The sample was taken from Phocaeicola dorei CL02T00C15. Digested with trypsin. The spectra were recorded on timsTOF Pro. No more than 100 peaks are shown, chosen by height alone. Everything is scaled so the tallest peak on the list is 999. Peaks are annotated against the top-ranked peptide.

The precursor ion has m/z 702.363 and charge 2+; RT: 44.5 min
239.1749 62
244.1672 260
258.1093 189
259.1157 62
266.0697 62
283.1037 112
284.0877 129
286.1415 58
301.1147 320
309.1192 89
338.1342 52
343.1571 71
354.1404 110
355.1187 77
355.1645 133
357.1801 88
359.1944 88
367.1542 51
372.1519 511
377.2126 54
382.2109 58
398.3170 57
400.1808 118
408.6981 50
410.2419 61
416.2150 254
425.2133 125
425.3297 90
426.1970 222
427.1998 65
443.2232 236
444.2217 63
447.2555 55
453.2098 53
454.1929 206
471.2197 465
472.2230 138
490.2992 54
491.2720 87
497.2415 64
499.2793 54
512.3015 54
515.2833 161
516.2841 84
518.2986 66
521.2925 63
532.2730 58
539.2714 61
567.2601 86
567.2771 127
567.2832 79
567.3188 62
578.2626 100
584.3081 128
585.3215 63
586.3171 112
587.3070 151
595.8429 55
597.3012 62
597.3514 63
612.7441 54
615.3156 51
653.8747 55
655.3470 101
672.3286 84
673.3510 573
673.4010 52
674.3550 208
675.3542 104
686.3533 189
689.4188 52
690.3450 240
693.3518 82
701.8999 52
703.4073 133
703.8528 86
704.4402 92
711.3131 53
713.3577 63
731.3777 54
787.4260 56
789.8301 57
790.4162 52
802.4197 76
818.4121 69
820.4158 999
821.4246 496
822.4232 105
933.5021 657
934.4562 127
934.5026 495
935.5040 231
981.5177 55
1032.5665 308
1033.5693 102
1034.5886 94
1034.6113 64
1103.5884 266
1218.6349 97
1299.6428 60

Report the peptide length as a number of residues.
It contains 14 residues.

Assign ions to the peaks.
244.1672 y2, 359.1944 y3, 416.2150 y4, 515.2833 y5, 586.3171 y6, 673.3510 y7, 820.4158 y8, 933.5021 y9, 1032.5665 y10, 1103.5884 y11, 1218.6349 y12, 301.1147 b3, 372.1519 b4, 471.2197 b5, 584.3081 b6, 731.3777 b7, 818.4121 b8, 655.3470 y7-H2O, 802.4197 y8-H2O, 283.1037 b3-H2O, 284.0877 b3-NH3, 354.1404 b4-H2O, 355.1187 b4-NH3, 453.2098 b5-H2O, 454.1929 b5-NH3, 567.2771 b6-NH3, 713.3577 b7-H2O, 443.2232 a5, 790.4162 a8, 693.3518 prec-H2O++, 258.1093 internal ADA, 286.1415 internal DAV, 357.1801 internal ADAV, 259.1157 internal ADA iso1, 472.2230 b5 iso1, 516.2841 y5 iso1, 674.3550 y7 iso1, 675.3542 y7 iso2, 821.4246 y8 iso1, 822.4232 y8 iso2, 934.5026 y9 iso1, 935.5040 y9 iso2, 1033.5693 y10 iso1

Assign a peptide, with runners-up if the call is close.
NADAVLFSAVGDPK (very high)

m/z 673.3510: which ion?
Peak m/z 673.3510 -> y7: the last 7 residues (SAVGDPK), charge 1+.

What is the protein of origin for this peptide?
3-isopropylmalate dehydrogenase (leuB, A0AAX2R067), residues 65 to 78.

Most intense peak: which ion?
That's y8 at m/z 820.4158, in other words the last 8 residues (FSAVGDPK), charge 1+.